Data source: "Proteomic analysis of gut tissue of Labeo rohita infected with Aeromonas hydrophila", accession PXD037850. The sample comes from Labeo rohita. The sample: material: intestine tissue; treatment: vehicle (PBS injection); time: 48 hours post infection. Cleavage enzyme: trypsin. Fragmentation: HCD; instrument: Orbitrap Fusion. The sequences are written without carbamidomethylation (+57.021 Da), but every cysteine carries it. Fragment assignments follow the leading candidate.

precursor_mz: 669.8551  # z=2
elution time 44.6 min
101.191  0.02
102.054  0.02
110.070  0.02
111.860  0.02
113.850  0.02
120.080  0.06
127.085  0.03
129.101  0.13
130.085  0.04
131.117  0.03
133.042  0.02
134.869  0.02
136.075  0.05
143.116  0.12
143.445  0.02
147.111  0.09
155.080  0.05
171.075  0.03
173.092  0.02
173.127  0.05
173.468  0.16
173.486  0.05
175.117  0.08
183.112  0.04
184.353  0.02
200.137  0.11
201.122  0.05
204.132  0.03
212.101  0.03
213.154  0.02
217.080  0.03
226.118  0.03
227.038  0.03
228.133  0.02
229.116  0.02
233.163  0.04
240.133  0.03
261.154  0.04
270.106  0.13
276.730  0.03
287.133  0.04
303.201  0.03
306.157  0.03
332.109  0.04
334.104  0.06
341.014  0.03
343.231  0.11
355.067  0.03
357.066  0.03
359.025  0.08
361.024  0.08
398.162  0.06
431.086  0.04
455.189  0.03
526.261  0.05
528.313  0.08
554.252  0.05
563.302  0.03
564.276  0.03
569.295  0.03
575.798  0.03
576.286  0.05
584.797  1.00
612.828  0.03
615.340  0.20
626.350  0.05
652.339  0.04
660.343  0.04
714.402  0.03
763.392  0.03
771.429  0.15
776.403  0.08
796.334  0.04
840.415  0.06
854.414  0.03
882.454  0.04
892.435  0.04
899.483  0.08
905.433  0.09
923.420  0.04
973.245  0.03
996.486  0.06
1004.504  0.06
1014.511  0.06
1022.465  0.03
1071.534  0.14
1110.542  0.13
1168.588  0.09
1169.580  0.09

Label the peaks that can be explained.
129.10 (y1-H2O); 130.09 (y1-NH3); 143.12 (a2); 147.11 (y1); 226.12 (int. GPA); 228.13 (int. AGV); 270.11 (int. PGD); 303.20 (y3); 398.16 (int. PGDQ); 528.31 (y6); 554.25 (int. PGDQGV); 576.29 (y13-NH3++); 584.80 (y13++); 615.34 (y7); 714.40 (y8); 771.43 (y9); 882.45 (y10-NH3); 899.48 (y10); 1014.51 (y11); 1071.53 (y12); 1168.59 (y13)

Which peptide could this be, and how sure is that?
GIPGDQGVSGPAGVK, confident, 99%